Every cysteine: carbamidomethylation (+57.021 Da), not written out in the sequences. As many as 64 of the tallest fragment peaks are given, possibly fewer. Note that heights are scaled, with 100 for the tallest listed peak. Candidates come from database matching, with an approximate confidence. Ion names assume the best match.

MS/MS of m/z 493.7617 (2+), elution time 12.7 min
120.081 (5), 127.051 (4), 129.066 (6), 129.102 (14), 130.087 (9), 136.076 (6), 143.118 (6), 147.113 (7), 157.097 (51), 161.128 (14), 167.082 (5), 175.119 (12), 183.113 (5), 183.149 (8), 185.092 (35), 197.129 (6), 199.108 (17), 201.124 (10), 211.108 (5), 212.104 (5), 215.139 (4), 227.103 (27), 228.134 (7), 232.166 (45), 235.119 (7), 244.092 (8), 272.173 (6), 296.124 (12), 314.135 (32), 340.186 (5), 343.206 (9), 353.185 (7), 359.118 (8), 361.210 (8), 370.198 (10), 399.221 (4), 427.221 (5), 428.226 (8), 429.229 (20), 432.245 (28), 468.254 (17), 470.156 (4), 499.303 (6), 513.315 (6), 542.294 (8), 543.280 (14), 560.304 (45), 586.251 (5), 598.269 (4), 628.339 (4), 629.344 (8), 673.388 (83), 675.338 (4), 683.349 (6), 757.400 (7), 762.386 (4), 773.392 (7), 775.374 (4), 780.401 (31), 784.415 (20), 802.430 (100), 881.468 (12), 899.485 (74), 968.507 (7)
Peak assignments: 802.43 -> y7 | 673.39 -> y6 | 899.49 -> y8 | 157.10 -> a2 | 560.30 -> y5 | 232.17 -> y2 | 185.09 -> b2 | 314.14 -> b3 | 432.25 -> y4 | 227.10 -> internal PE | 784.42 -> y7-H2O | 199.11 -> internal PE-CO | 543.28 -> y5-NH3 | 161.13 -> y1 | 296.12 -> b3-H2O | 881.47 -> y8-H2O | 361.21 -> y3 | 542.29 -> y5-H2O | 143.12 -> y1-H2O | 340.19 -> internal PEL | 427.22 -> b4 | 167.08 -> b2-H2O | 215.14 -> y2-NH3 | 399.22 -> a4
Call: SPELQAEAK[Methyl], 45%; SPELQAE[Methyl]AK, 20%; none of these, 35%
The fragments leave the site open.
Precursor neutral mass: 985.509 Da

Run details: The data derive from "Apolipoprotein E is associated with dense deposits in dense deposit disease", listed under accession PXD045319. The specimen is from Homo sapiens. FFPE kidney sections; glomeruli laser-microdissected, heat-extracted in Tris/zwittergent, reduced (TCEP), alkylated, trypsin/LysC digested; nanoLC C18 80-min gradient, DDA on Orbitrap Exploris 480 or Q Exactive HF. Sample details: material: laser-microdissected glomeruli (FFPE kidney biopsy). Digested with trypsin.